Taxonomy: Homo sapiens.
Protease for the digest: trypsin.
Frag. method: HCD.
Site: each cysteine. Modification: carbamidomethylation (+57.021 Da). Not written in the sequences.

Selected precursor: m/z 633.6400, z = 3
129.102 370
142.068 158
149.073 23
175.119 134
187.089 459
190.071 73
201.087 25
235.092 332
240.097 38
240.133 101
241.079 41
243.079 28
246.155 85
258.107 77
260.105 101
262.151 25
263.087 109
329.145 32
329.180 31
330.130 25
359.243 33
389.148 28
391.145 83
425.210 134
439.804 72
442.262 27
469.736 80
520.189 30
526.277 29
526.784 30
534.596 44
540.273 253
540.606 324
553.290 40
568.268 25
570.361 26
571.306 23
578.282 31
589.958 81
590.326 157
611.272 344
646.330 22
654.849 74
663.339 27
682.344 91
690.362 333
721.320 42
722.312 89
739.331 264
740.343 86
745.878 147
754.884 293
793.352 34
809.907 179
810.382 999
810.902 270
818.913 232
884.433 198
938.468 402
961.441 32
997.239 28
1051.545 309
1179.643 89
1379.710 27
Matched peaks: y1 175.12, y2 262.15, y3 425.21, y5 611.27, y6 739.33, y7 810.38, y8 938.47, y8^2 469.74, y9 1051.55, y9^2 526.28, y10 1179.64, y10^2 590.33, y11^2 654.85, y12 1379.71, y12^2 690.36, y13^2 754.88, y14^2 818.91, y15^2 884.43, y15^3 589.96, b2 263.09, b3 391.15, b4 520.19, b8 961.44, y6-18 721.32, y6-17 722.31, y7-17 793.35, y11-17^2 646.33, y13-18^2 745.88, y14-18^2 809.91, a2 235.09, internal EA 201.09, internal QE-18 240.10, internal QE 258.11, internal MQ 260.11, internal QEA 329.15, internal AEK 329.18, internal EAE 330.13, internal MQE 389.15, internal AEKL 442.26, y9^2 13C 526.78
Best match: MMQEAEKLKAQGEYSR (0.99)
Modifications: none; Theoretical neutral mass: 1897.9026 Da; Source protein: Coiled-coil domain-containing protein 89 (CCDC89, Q8N998); Residues: 105-120; Order not fixed by the main ion series: G12-E13